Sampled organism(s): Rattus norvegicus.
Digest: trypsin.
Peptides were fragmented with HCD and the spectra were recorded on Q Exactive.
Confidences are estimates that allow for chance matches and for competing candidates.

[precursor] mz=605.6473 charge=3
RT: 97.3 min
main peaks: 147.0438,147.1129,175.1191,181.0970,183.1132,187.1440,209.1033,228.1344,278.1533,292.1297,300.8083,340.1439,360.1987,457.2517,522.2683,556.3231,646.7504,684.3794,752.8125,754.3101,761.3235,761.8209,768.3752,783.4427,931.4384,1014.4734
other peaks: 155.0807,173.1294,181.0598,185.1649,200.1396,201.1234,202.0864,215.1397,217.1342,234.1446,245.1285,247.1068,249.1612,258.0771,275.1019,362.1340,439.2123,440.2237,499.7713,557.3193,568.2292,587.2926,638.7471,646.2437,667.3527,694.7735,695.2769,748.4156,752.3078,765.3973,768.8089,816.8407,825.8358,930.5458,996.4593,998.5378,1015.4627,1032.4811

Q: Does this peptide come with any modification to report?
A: No, none to report.

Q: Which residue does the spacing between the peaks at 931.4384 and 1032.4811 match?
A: Peak-to-peak difference 101.0427; matches threonine (T), residue mass 101.0477.

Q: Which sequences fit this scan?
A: AHMVTLDYTVQVPGAGR
How sure: high, 99%

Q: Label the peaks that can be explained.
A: 457.25 -> y5; 684.38 -> y7; 556.32 -> y6; 768.38 -> b7; 1014.47 -> b9-18; 175.12 -> y1; 209.10 -> b2; 340.14 -> b3; 360.20 -> y4; 783.44 -> y8; 931.44 -> b8; 1032.48 -> b9; 667.35 -> y7-17; 440.22 -> y5-17; 439.21 -> b4

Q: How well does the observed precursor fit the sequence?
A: Calculation gives m/z 605.6454, hence an error of +3.1 ppm.